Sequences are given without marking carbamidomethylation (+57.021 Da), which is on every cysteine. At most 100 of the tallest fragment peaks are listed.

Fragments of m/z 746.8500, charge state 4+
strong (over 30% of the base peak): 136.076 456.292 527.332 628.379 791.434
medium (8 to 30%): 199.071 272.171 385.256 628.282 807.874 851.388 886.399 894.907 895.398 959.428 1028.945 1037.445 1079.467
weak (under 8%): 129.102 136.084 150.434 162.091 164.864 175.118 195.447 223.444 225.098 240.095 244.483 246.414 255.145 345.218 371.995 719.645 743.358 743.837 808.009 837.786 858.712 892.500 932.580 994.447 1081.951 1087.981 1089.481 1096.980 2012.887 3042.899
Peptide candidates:
1. KQQENIYSHLDEESSESSTYTAALPR with an M+1 precursor, probability 0.90
Modifications: none
Molecular formula: C126H195N35O49
Bond coverage: 13 of 25
Measured neutral mass: 2983.371 Da (M+1 peak)
Identified fragments:
136.08: imm(Y)
175.12: y1
225.10: int. SH
255.15: y2-17
272.17: y2
385.26: y3
456.29: y4
527.33: y5
628.38: y6
743.36: b12^2+
791.43: y7
807.87: b13^2+
851.39: b14^2+
886.40: b15-17^2+
892.50: y8
894.91: b15^2+
959.43: b16^2+
1037.45: b18-18^2+
1087.98: b19-18^2+
1096.98: b19^2+

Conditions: The material is from Homo sapiens. Proteolysis: trypsin. MS/MS fragmentation: HCD.